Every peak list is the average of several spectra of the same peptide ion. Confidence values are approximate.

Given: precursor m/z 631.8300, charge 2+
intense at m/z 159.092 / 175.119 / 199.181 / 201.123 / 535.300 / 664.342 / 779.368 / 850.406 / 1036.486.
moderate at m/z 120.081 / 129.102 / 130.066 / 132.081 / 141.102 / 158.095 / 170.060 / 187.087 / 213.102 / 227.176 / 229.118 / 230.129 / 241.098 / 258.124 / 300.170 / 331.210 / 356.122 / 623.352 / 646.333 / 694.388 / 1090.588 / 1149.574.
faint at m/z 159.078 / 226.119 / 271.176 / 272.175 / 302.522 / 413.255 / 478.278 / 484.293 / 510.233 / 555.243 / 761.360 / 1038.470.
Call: LLWADEGFGVR
Confidence: 99%
PTMs: none
Chemical formula: C59H87N15O16
Share of listed intensity explained: 79%
Order not fixed by the main ion series: G9-V10
What each peak is: immonium W = 159.092 | y9+ = 1036.486 | y8+ = 850.406 | y7+ = 779.368 | a2+ = 199.181 | y6+ = 664.342 | y5+ = 535.300 | y1+ = 175.119 | b2+ = 227.176 | int. WA-CO = 230.129 | y3+ = 331.210 | int. WA = 258.124 | y1-NH3+ = 158.095 | immonium F = 120.081 | int. LW = 300.170 | y6-H2O+ = 646.333 | y10+ = 1149.574 | y9-NH3++ = 510.233 | y4+ = 478.278 | b3+ = 413.255 | int. LW-CO = 272.175 | b4+ = 484.293 | y7-H2O+ = 761.360

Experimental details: The sample analysed here came from Escherichia coli. MS2 fragmentation method: HCD.